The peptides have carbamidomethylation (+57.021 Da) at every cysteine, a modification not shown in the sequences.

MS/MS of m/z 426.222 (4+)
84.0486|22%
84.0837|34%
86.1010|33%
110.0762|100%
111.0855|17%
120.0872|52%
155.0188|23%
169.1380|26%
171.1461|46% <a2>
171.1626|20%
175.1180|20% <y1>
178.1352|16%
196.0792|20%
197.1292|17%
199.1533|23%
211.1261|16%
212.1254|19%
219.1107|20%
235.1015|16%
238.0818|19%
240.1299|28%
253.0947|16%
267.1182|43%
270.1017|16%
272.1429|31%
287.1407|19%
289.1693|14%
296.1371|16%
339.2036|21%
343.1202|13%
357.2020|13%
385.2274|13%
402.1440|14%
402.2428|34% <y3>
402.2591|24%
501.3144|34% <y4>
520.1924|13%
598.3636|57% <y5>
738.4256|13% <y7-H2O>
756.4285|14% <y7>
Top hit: VVVSASDCQGTPVLNR, 90%
Mods: only the fixed ones
Theoretical neutral mass: 1700.8516 Da
Bond coverage: 5 of 15
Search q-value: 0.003
Measured neutral mass: 1700.859 Da
Order not shown by the fragments: V1-Q9, G10-T11, L14-N15

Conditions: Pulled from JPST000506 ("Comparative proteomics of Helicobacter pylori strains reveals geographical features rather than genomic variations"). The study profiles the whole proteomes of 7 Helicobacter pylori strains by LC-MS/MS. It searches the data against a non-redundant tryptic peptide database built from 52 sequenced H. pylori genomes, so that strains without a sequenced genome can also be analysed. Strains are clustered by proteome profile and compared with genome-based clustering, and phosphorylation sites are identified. Conditions of this sample: organism: Helicobacter pylori. The proteins had been digested by trypsin.